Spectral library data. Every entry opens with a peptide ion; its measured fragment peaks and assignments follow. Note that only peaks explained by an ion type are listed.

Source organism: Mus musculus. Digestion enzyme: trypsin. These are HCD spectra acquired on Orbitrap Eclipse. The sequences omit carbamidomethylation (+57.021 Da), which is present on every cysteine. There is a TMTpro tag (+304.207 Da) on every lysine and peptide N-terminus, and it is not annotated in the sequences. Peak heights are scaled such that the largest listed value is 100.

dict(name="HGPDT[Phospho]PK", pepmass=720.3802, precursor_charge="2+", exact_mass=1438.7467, mass=[110.071, 305.214, 414.278, 442.273, 451.319, 499.294, 530.362, 548.372, 631.409, 671.391, 711.374, 746.438, 794.411, 843.489, 900.510], intensity=[11, 36, 26, 55, 30, 26, 3, 100, 28, 84, 35, 5, 67, 6, 30], label=["immonium H", "intact tag", "a1", "b1", "y1", "b2", "y2-H2O", "y2", "y3-H3PO4", "precursor-H3PO4^2", "b4", "y4-H3PO4", "b5-H3PO4", "y5-H3PO4", "y6-H3PO4"])
How sure: very strong

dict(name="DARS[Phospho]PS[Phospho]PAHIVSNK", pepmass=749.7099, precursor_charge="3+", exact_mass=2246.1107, mass=[110.071, 305.214, 306.156, 324.193, 358.704, 407.693, 419.240, 420.241, 451.320, 490.730, 501.307, 565.363, 574.775, 643.304, 643.805, 647.380, 652.395, 699.847, 716.401, 717.054, 733.452, 751.463, 864.547, 980.451, 1001.606, 1169.695, 1170.698], intensity=[40, 73, 15, 11, 18, 11, 16, 72, 66, 60, 11, 24, 13, 16, 20, 10, 88, 10, 55, 29, 10, 100, 43, 13, 24, 26, 31], label=["immonium H", "intact tag", "internal PAH", "b3^2", "b4-H3PO4^2", "b4^2", "internal PAHI", "b1", "y1", "b6-H3PO4^2", "y6^2", "y2", "b8-H3PO4^2", "b9-H3PO4^2", "b9-H3PO4^2 iso1", "b3", "y3", "b10-H3PO4^2", "b4-H3PO4", "precursor-H3PO4^3", "y4-H2O", "y4", "y5", "b6-H3PO4", "y6", "y8", "y8 iso1"])
How sure: very strong

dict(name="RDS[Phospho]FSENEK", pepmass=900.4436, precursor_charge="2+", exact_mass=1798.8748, mass=[305.214, 451.320, 461.315, 559.316, 562.352, 576.342, 580.362, 645.364, 694.406, 792.432, 823.449, 851.456, 910.480, 1008.506, 1057.550, 1126.570, 1241.602, 1251.590], intensity=[23, 23, 7, 3, 3, 14, 3, 14, 4, 5, 3, 100, 3, 5, 3, 4, 5, 7], label=["intact tag", "y1", "b1", "b2-NH3", "y2-H2O", "b2", "y2", "b3-H3PO4", "y3", "b4-H3PO4", "y4", "precursor-H3PO4^2", "y5", "b6-H3PO4", "y6", "y7-H3PO4", "y8-H3PO4", "b8-H3PO4"])
How sure: very strong

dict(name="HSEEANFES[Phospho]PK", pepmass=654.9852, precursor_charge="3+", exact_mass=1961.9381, mass=[110.071, 120.081, 199.071, 217.082, 221.640, 256.151, 265.156, 274.690, 305.214, 309.200, 320.672, 329.677, 385.193, 394.199, 414.278, 420.712, 429.717, 442.273, 451.320, 477.734, 478.226, 486.738, 487.234, 511.294, 529.305, 548.372, 560.273, 617.393, 658.347, 715.368, 746.435, 759.395, 787.389, 858.425, 944.475, 972.468], intensity=[20, 30, 6, 9, 18, 10, 20, 25, 52, 7, 16, 38, 18, 87, 20, 13, 70, 54, 87, 7, 11, 47, 10, 7, 18, 100, 13, 35, 23, 6, 26, 6, 42, 22, 8, 23], label=["immonium H", "immonium F", "internal SE-H2O", "internal SE", "b1^2", "b2-H2O^2", "b2^2", "y2^2", "intact tag", "y3-H3PO4^2", "b3-H2O^2", "b3^2", "b4-H2O^2", "b4^2", "a1", "b5-H2O^2", "b5^2", "b1", "y1", "b6-H2O^2", "b6-NH3^2", "b6^2", "y5-H2O^2", "b2-H2O", "b2", "y2", "b7^2", "y3-H3PO4", "b3", "y3", "y4-H3PO4", "a4", "b4", "b5", "a6", "b6"])
How sure: very strong

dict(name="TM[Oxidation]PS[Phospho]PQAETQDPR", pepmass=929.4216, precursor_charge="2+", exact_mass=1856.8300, mass=[175.119, 255.145, 272.172, 305.214, 378.266, 406.262, 489.299, 515.259, 553.297, 719.370, 1041.492, 1042.503], intensity=[15, 8, 100, 29, 3, 12, 5, 3, 3, 3, 3, 3], label=["y1", "y2-NH3", "y2", "intact tag", "a1", "b1", "b2-CH4SO", "y4", "b2", "b4-H3PO4", "y9", "y9 iso1"])
How sure: very strong